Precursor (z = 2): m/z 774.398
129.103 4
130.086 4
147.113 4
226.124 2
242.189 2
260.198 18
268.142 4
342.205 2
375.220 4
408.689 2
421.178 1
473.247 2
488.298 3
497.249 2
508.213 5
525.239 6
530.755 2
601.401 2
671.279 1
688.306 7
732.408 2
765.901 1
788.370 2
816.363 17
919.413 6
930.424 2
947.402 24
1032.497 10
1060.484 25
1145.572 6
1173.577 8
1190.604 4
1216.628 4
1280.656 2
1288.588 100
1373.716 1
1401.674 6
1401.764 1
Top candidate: [Gln->pyro-Glu]-QRQEYQMLLDIK
How sure: 99%
Chemical formula: C68H110N18O21S; Calculated mass: 1546.7814 Da; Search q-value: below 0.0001; Observed mass: 1546.781 Da; Order not fixed by the main ion series: Q1-R2, Q3-E4
Identified fragments:
129.103 y1-H2O
130.086 y1-NH3
147.113 y1
260.198 y2
268.142 b2
342.205 internal LLD
375.220 y3
408.689 b6++
488.298 y4
497.249 a4
508.213 b4-NH3
525.239 b4
530.755 b8++
601.401 y5
671.279 b5-NH3
688.306 b5
788.370 a6
816.363 b6
919.413 a7
947.402 b7
1032.497 a8
1060.484 b8
1145.572 a9
1173.577 b9
1280.656 y10
1288.588 b10
1401.674 b11

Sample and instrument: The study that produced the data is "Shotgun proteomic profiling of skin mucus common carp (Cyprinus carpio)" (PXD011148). The biological source of the sample is Cyprinus carpio. Recorded for this sample: material: skin mucus; treatment: Ichthyophthirius multifiliis exposure by cohabitation; time: 9 days post-exposure; group: exposed 9 days. Digestion was done with trypsin. Run on TripleTOF 5600.